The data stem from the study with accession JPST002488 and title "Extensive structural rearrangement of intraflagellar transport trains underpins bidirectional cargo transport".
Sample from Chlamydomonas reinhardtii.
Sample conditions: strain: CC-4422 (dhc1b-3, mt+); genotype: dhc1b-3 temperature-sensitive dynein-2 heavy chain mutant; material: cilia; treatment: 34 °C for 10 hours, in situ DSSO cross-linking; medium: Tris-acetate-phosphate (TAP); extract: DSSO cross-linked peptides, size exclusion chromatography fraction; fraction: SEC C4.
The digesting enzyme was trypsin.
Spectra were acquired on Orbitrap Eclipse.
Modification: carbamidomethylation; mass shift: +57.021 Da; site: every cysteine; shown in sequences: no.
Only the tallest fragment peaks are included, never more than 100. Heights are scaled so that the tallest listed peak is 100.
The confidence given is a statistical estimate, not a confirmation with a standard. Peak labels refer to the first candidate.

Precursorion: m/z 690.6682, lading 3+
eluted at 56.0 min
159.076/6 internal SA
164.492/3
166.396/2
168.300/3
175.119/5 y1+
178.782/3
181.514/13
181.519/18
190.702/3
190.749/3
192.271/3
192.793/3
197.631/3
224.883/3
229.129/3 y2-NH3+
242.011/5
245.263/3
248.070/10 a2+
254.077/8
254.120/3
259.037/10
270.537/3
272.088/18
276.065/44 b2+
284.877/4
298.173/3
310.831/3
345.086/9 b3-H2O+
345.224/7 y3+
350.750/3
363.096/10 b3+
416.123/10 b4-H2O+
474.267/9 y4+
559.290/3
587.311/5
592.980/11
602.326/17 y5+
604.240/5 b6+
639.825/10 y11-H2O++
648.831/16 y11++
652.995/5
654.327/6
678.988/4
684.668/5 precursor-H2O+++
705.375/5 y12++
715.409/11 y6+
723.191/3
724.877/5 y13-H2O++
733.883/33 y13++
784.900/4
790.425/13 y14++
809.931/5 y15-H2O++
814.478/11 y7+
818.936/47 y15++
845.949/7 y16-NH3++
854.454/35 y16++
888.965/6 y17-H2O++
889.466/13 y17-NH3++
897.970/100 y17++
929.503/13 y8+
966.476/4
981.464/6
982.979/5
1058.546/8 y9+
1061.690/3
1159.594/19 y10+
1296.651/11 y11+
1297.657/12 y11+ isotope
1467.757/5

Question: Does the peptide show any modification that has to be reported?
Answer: No, none.

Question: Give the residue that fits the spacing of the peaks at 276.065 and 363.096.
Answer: Delta = 87.031; match: serine (S) (residue mass 87.032).

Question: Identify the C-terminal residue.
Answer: Arginine, i.e. R.

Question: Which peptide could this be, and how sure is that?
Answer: DCSAGIGLHTEDVLQEVAR
Assignment confidence: 99%

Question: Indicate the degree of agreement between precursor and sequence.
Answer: Error -1.0 ppm vs. calculated m/z 690.6689.

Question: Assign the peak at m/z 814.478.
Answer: Peak m/z 814.478 -> y7+: the last 7 residues (VLQEVAR), charge 1+.